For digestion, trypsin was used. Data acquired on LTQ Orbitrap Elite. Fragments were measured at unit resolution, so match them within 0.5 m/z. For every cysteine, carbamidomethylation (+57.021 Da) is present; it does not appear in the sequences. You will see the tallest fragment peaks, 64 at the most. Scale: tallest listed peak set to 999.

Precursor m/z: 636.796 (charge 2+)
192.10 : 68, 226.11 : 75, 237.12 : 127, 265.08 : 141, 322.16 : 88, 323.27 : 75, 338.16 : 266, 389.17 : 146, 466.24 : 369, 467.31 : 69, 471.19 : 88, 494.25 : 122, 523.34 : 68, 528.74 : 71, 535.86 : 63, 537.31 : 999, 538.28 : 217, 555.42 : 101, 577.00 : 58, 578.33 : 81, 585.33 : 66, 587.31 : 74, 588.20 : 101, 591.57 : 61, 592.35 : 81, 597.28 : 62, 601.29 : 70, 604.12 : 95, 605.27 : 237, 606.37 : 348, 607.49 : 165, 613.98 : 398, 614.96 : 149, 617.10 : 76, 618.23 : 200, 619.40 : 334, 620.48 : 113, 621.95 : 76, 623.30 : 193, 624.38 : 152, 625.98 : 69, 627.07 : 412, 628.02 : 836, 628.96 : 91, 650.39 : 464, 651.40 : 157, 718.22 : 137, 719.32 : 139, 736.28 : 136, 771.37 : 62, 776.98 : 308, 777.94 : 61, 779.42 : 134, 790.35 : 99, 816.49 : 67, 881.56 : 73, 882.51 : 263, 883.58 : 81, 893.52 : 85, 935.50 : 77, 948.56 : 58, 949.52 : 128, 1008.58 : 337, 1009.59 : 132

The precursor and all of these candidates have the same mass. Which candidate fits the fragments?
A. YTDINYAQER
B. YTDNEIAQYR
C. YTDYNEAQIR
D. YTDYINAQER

B.

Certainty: 99%
Peak identities: y4 = 537.31, precursor-H2O^2 = 628.02, y5 = 650.39, y3 = 466.24, y8 = 1008.58, y2 = 338.16, b5-H2O = 605.27, y4 isotope = 538.28, b5 = 623.30, y5 isotope = 651.40, b2 = 265.08, b6-NH3 = 719.32, b6-H2O = 718.22, b6 = 736.28, y6 = 779.42, y8 isotope = 1009.59, a2 = 237.12, b4 = 494.25, y9^2 = 555.42, b7-NH3 = 790.35, y7 = 893.52, b8 = 935.50, y3 isotope = 467.31